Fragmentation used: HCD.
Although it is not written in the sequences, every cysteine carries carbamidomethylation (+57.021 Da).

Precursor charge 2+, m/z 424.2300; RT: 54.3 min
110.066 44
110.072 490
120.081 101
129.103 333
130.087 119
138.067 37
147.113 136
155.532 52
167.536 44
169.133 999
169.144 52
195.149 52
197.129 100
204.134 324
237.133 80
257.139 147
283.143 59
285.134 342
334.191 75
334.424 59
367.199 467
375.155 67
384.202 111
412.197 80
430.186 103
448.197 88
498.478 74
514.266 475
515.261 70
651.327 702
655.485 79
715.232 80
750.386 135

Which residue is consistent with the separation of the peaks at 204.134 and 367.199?
Here the gap is 163.065, a match for tyrosine (Y) with its residue mass of 163.063.

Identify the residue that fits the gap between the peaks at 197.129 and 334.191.
A gap of 137.062 fits histidine (H), residue mass 137.059.

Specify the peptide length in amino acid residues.
Residues: 7.

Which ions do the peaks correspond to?
110.072 (imm. H); 120.081 (imm. F); 129.103 (y1-H2O); 130.087 (y1-NH3); 147.113 (y1); 169.133 (a2); 197.129 (b2); 204.134 (y2); 237.133 (int(VH)); 257.139 (int(HF-CO)); 285.134 (int(HF)); 334.191 (b3); 367.199 (y3); 384.202 (int(VHF)); 448.197 (int(HFY)); 514.266 (y4); 651.327 (y5); 750.386 (y6)

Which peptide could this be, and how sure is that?
1) PVHFYGK (prob. 90%)

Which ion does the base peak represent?
m/z 169.133: a2, the first 2 residues (PV), charge 1+, minus CO.

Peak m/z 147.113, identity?
Ion y1 is the peak at m/z 147.113: the last residue (K), charge 1+.

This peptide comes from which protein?
Glycogen phosphorylase, liver form (PYGL, P06737), residues 200 to 206.